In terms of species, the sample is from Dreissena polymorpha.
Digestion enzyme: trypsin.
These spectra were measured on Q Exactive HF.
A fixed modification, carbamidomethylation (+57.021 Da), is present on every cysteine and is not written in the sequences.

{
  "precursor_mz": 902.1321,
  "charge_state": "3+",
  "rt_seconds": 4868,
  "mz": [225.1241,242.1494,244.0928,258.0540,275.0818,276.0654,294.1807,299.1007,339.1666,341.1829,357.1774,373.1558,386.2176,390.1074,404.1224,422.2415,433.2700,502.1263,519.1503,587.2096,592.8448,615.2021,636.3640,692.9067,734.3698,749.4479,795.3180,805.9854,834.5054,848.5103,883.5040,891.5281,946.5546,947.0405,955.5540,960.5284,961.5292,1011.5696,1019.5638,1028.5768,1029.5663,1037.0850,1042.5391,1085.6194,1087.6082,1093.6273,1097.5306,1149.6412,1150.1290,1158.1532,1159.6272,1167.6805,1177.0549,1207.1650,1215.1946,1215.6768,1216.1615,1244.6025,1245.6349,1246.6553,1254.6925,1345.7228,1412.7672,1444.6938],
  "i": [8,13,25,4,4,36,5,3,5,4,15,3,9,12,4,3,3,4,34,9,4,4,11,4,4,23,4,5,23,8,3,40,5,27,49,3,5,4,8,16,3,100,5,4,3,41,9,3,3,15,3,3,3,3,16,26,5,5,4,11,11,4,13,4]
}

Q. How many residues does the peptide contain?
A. Length: 23 residues.

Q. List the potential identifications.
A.
#1 DCNELYQNGILISGVYPIRLPNR (secure)

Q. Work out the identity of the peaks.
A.
- 386.22: y3
- 433.27: y7++
- 592.84: y10++
- 636.36: y11++
- 692.91: y12++
- 749.45: y13++
- 805.99: y14++
- 834.51: y15++
- 891.53: y16++
- 955.55: y17++
- 1037.09: y18++
- 1093.63: y19++
- 1158.15: y20++
- 276.07: b2
- 390.11: b3
- 519.15: b4
- 848.51: y7-NH3
- 1011.57: y8-NH3
- 1254.69: y11-NH3
- 946.55: y17-H2O++
- 947.04: y17-NH3++
- 1028.58: y18-NH3++
- 1149.64: y20-NH3++
- 258.05: b2-H2O
- 502.13: b4-NH3
- 615.20: b5-NH3
- 244.09: internal NE
- 275.08: internal CN
- 339.17: internal NEL-H2O
- 357.18: internal NEL
- 404.12: internal CNE